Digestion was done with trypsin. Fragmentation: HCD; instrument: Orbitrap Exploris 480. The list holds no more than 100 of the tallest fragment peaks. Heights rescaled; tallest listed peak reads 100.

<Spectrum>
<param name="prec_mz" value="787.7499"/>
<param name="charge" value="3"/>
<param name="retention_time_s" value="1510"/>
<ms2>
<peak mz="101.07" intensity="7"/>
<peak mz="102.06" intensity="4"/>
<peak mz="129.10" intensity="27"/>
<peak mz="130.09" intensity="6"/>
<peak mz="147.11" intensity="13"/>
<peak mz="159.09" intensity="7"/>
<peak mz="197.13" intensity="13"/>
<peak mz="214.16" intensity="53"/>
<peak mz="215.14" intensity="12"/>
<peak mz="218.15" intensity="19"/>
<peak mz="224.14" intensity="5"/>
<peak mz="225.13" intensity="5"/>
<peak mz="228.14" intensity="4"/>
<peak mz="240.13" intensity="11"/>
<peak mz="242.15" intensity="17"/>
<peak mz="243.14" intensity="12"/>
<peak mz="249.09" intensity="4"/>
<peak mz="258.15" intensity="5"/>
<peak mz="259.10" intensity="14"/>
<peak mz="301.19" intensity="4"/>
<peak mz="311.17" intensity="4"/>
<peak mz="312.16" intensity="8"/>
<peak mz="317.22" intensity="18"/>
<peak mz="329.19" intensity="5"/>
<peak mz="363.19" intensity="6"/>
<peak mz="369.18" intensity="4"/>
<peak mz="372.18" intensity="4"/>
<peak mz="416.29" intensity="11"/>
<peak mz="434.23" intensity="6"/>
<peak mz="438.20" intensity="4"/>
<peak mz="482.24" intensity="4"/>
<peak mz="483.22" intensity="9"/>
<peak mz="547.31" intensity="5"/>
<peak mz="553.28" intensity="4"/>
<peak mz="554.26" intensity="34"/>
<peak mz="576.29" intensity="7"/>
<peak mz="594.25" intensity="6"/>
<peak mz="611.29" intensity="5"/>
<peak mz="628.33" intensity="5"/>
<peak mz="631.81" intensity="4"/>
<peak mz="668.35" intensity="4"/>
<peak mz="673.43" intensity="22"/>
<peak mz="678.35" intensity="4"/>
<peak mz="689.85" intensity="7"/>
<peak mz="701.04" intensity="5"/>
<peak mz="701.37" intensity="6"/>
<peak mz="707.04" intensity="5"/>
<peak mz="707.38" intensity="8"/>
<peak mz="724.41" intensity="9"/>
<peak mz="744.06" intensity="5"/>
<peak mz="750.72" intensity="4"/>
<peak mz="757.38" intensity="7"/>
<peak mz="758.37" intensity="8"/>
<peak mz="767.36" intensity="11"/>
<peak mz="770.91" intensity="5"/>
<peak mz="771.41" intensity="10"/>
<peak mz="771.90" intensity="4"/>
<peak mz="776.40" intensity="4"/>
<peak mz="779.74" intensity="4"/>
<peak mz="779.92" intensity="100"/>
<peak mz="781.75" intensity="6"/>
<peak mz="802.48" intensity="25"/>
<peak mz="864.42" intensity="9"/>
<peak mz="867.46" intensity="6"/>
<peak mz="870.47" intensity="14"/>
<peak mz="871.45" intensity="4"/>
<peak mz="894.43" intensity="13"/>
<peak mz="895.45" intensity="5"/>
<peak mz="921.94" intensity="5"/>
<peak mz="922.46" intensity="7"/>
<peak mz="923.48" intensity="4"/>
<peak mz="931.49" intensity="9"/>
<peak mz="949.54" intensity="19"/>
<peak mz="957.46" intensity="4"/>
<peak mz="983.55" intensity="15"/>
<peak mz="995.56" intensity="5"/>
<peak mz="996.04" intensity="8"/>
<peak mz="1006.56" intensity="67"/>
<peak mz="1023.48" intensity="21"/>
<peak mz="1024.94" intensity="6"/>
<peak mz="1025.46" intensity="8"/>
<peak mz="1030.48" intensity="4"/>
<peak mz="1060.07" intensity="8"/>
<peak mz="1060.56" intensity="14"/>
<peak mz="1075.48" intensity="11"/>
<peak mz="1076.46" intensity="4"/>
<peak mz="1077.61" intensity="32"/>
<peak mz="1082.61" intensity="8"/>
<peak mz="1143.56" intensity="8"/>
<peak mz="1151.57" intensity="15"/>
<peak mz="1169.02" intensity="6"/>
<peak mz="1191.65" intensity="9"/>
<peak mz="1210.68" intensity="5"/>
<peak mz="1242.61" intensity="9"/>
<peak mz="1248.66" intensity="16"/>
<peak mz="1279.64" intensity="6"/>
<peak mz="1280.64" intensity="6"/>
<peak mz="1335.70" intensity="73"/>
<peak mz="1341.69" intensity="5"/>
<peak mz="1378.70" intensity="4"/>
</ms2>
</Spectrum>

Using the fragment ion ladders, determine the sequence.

The 3+ precursor ion, m/z 787.7499, has neutral mass 2360.228 Da.

From a start of water plus a proton (19.018), the y ions read from the C-terminal end:
y1 147.11: +128.09 = K
y3 363.19: +216.08 = a gap, perhaps C + L/I, or D + T, or E + S
y4 434.23: +71.04 = A
y5 547.31: +113.08 = L/I
y6 678.35: +131.04 = M
y8 894.43: +216.08 = a gap, perhaps C + L/I, or D + T, or E + S
y9 1023.48: +129.05 = E
y10 1151.57: +128.09 = K
y11 1279.64: +128.07 = Q
y12 1378.70: +99.06 = V
The whole peptide (MH+) lies 982.54 above the last y ion, matching a stretch of undetermined residues

b series (read from the N-terminus; start 1.007, a proton):
b2 243.14: +242.13 = a gap, perhaps E + L/I, or K + N
b3 372.18: +129.04 = E
b5 628.33: +256.15 = a gap, perhaps K + Q
b6 757.38: +129.05 = E
b7 870.47: +113.09 = L/I
b8 983.55: +113.08 = L/I
b9 1082.61: +99.06 = V
b10 1210.68: +128.07 = Q

Together the steps give <gap 242.13>E<gap 256.15>ELLVQKE<gap 216.08>MLA<gap 216.08>K, with each open stretch written as its mass. Read L as L or I.

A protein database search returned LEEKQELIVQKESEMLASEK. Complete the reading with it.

242.13: LE, 242.127 by calculation
256.15: KQ, 256.154 by calculation
216.08: SE, 216.075 by calculation
216.08: SE, 216.075 by calculation
Whole peptide: calculated 2360.214 Da, measured 2360.228.

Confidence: 99%
Peak labels:
129.10,y1-H2O
1023.48,y9
1151.57,y10
983.55,b8
870.47,b7
147.11,y1
894.43,y8
243.14,b2
215.14,a2
931.49,y16 2+
1060.07,y18 2+
707.38,y18 3+ isotope
1082.61,b9
757.38,b6
101.07,immonium Q
689.85,y12 2+
576.29,y10 2+
130.09,y1-NH3
781.75,precursor-H2O 3+
1280.64,y11 isotope
1279.64,y11
363.19,y3
867.46,y15 2+
434.23,y4
707.04,y18 3+
628.33,b5
258.15,y2-H2O
1210.68,b10
225.13,b2-H2O
547.31,y5
678.35,y6
631.81,y11-NH3 2+
102.06,immonium E
1378.70,y12
372.18,b3